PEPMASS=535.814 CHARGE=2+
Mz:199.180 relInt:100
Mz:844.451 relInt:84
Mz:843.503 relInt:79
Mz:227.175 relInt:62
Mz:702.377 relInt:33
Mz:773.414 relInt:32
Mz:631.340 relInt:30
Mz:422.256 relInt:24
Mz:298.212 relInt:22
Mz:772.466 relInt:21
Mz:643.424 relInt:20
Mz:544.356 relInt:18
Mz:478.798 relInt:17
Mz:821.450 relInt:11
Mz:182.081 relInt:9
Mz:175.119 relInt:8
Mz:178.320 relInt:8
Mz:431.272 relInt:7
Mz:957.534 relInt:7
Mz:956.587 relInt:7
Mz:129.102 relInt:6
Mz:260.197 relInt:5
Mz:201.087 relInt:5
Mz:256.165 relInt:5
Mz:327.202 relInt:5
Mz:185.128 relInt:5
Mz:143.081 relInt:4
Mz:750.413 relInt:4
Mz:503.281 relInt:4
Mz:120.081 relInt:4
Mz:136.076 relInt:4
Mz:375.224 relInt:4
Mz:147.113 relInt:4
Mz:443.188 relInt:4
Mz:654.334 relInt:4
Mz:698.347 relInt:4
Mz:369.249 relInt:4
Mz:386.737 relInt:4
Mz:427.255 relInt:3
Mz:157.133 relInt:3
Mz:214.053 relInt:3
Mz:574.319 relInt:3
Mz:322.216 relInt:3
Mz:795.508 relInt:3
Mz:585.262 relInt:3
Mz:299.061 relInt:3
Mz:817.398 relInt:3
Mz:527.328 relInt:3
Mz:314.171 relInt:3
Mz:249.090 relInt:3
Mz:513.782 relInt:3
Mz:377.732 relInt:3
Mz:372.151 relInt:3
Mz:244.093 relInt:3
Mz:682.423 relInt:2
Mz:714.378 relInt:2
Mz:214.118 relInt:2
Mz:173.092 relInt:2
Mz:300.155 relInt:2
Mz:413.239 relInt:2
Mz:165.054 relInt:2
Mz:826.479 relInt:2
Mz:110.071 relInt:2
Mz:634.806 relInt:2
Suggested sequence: LLAAAGAQDLK
Estimated confidence: 99%
Competing matches: none close
Mods: none
Elemental formula: C47H83N13O15
Explained intensity: 58%
Measured neutral mass: 1069.613 Da
Order taken from the database: none
Matched peaks:
Mz:199.180 relInt:100 ann:a2
Mz:844.451 relInt:84 ann:y9
Mz:843.503 relInt:79 ann:unassigned
Mz:227.175 relInt:62 ann:b2
Mz:702.377 relInt:33 ann:y7
Mz:773.414 relInt:32 ann:y8
Mz:631.340 relInt:30 ann:y6
Mz:422.256 relInt:24 ann:unassigned
Mz:298.212 relInt:22 ann:b3
Mz:772.466 relInt:21 ann:unassigned
Mz:643.424 relInt:20 ann:unassigned
Mz:544.356 relInt:18 ann:unassigned
Mz:478.798 relInt:17 ann:unassigned
Mz:821.450 relInt:11 ann:unassigned
Mz:182.081 relInt:9 ann:unassigned
Mz:175.119 relInt:8 ann:unassigned
Mz:178.320 relInt:8 ann:unassigned
Mz:431.272 relInt:7 ann:unassigned
Mz:957.534 relInt:7 ann:y10
Mz:956.587 relInt:7 ann:unassigned
Mz:129.102 relInt:6 ann:y1-H2O
Mz:260.197 relInt:5 ann:y2
Mz:201.087 relInt:5 ann:unassigned
Mz:256.165 relInt:5 ann:internal-LAA
Mz:327.202 relInt:5 ann:internal-LAAA
Mz:185.128 relInt:5 ann:internal-LA
Mz:143.081 relInt:4 ann:internal-AA
Mz:750.413 relInt:4 ann:unassigned
Mz:503.281 relInt:4 ann:y4
Mz:120.081 relInt:4 ann:unassigned
Mz:136.076 relInt:4 ann:unassigned
Mz:375.224 relInt:4 ann:y3
Mz:147.113 relInt:4 ann:y1
Mz:443.188 relInt:4 ann:unassigned
Mz:654.334 relInt:4 ann:unassigned
Mz:698.347 relInt:4 ann:unassigned
Mz:369.249 relInt:4 ann:b4
Mz:386.737 relInt:4 ann:unassigned
Mz:427.255 relInt:3 ann:unassigned
Mz:157.133 relInt:3 ann:internal-LA-CO
Mz:214.053 relInt:3 ann:unassigned
Mz:574.319 relInt:3 ann:y5
Mz:322.216 relInt:3 ann:unassigned
Mz:795.508 relInt:3 ann:unassigned
Mz:585.262 relInt:3 ann:unassigned
Mz:299.061 relInt:3 ann:unassigned
Mz:817.398 relInt:3 ann:unassigned
Mz:527.328 relInt:3 ann:unassigned
Mz:314.171 relInt:3 ann:unassigned
Mz:249.090 relInt:3 ann:unassigned
Mz:513.782 relInt:3 ann:unassigned
Mz:377.732 relInt:3 ann:unassigned
Mz:372.151 relInt:3 ann:internal-GAQD
Mz:244.093 relInt:3 ann:internal-QD
Mz:682.423 relInt:2 ann:unassigned
Mz:714.378 relInt:2 ann:unassigned
Mz:214.118 relInt:2 ann:internal-AAA
Mz:173.092 relInt:2 ann:unassigned
Mz:300.155 relInt:2 ann:unassigned
Mz:413.239 relInt:2 ann:unassigned
Mz:165.054 relInt:2 ann:unassigned
Mz:826.479 relInt:2 ann:unassigned
Mz:110.071 relInt:2 ann:unassigned
Mz:634.806 relInt:2 ann:unassigned

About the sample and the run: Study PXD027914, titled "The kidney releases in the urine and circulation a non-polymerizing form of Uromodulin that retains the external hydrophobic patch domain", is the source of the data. Recorded for this sample: organism: Homo sapiens; method: Orbitrap Fusion Lumos, trypsin digest, EThcD. Digestion was done with trypsin. MS2 fragmentation method: HCD.